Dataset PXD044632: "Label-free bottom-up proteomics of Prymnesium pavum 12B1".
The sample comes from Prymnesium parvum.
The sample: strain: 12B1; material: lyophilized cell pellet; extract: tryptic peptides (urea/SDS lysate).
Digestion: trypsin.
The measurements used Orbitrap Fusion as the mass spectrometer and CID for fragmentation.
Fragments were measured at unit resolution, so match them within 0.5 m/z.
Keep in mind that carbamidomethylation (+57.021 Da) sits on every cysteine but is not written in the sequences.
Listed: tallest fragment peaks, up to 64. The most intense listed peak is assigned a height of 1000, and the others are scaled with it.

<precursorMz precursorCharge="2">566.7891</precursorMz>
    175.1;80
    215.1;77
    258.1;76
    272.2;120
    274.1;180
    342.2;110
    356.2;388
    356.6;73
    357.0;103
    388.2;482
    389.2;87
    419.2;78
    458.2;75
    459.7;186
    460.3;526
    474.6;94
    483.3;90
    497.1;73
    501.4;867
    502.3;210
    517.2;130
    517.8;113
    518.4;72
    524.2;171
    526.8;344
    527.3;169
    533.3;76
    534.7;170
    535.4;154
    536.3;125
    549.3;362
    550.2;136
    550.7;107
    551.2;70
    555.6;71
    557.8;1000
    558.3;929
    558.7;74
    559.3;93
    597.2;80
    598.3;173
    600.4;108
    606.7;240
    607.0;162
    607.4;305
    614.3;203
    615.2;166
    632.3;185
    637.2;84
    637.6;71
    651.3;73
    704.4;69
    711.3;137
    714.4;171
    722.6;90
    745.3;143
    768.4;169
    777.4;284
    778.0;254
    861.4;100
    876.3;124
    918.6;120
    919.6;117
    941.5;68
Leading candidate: VDGM[+15.9949]NVLNVR (0.99)
Modified residues: oxidation on M4 | Calculated mass: 1131.5706 Da | Precursor error: -6.2 ppm | Intensity explained: 40% | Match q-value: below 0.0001 | From protein: pyruvate dehydrogenase (acetyl-transferring) (AB1Y20_023430, A0AB34JG81) | Location: 274-283 | Observed mass: 1131.564 Da | Residues the ladder does not order: none
Labelled peaks:
y1: 175.1
y2: 274.1
y3: 388.2
y4: 501.4
y5: 600.4
y6: 714.4
y7: 861.4
y8: 918.6
y8^2: 459.7
y9^2: 517.2
b2: 215.1
b3: 272.2
b4: 419.2
b5: 533.3
b6: 632.3
b7: 745.3
y4-H2O: 483.3
b6-H2O: 614.3
b9-NH3: 941.5
prec-H2O^2: 557.8
y3 iso1: 389.2
y4 iso1: 502.3